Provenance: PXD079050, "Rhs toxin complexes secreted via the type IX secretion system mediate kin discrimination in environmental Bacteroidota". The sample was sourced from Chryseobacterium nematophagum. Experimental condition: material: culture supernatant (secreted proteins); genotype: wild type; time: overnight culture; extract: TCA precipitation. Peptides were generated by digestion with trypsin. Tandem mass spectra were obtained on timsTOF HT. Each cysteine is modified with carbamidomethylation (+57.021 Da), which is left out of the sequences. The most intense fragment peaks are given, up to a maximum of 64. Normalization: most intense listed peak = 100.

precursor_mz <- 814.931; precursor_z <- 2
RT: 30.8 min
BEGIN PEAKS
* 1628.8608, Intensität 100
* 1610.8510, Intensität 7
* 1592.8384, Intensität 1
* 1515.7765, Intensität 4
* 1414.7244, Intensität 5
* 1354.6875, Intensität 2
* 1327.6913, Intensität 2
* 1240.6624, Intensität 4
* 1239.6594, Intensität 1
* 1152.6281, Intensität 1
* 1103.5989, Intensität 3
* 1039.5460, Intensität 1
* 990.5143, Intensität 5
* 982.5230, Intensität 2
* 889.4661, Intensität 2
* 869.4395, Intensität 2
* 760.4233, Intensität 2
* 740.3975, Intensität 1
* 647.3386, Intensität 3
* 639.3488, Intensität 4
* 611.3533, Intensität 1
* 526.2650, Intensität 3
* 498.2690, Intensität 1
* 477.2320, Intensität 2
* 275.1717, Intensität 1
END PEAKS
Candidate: ITSSHLTELGLSDQK, secure, 99%
Calculated mass: 1627.8417 Da
Cleavages seen: 13 of 14
Observed mass: 1627.847 Da
Residues the ladder does not order: Q14-K15
Ions assigned: y2 at 275.1717 | y4 at 477.2320 | y6 at 647.3386 | y7 at 760.4233 | y8 at 889.4661 | y9 at 990.5143 | y10 at 1103.5989 | y11 at 1240.6624 | y12 at 1327.6913 | y13 at 1414.7244 | y14 at 1515.7765 | b5 at 526.2650 | b6 at 639.3488 | b7 at 740.3975 | b8 at 869.4395 | b9 at 982.5230 | b10 at 1039.5460 | b11 at 1152.6281 | b12 at 1239.6594 | b13 at 1354.6875 | a5 at 498.2690 | a6 at 611.3533 | precursor at 1628.8608